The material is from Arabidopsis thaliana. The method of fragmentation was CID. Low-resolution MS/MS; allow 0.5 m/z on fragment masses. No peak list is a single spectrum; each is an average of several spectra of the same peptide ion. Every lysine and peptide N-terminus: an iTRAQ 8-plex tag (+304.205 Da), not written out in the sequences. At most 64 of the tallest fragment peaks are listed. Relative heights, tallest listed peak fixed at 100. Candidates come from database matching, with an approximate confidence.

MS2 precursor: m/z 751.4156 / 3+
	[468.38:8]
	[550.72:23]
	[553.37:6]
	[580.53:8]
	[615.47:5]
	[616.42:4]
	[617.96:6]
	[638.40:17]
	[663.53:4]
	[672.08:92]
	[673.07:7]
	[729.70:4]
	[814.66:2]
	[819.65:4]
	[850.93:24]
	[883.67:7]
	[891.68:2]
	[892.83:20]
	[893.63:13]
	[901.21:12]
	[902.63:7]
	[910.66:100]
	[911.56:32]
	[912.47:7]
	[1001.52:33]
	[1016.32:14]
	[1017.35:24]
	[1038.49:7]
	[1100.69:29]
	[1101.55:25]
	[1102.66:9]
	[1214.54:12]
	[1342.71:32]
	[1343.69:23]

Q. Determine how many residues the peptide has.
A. Number of residues: 13.

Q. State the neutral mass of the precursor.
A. Computed: 2251.225 Da. Method: (m/z − 1.00728) × 3.

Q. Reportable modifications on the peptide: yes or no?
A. The answer is no.

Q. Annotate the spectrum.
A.
* 910.66 = y5
* 1038.49 = y6
* 819.65 = y11++
* 468.38 = b1
* 615.47 = b2
* 902.63 = b4
* 1001.52 = b5
* 1100.69 = b6
* 550.72 = b6++
* 1214.54 = b7
* 1342.71 = b8
* 672.08 = b8++
* 850.93 = b11++
* 892.83 = y12++ or b12-H2O++
* 911.56 = y5 13C
* 1101.55 = b6 13C
* 1343.69 = b8 13C

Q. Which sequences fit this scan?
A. YFWTVVNQPNFTK (prob. 99%)

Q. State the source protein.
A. Probable elongation factor 1-gamma 1 (At1g09640, O04487), residues 189 to 201.

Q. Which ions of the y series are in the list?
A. y5, y6 and y11.

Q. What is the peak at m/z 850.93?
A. At m/z 850.93 the ion is b11++, which denotes the first 11 residues (YFWTVVNQPNF), charge 2+.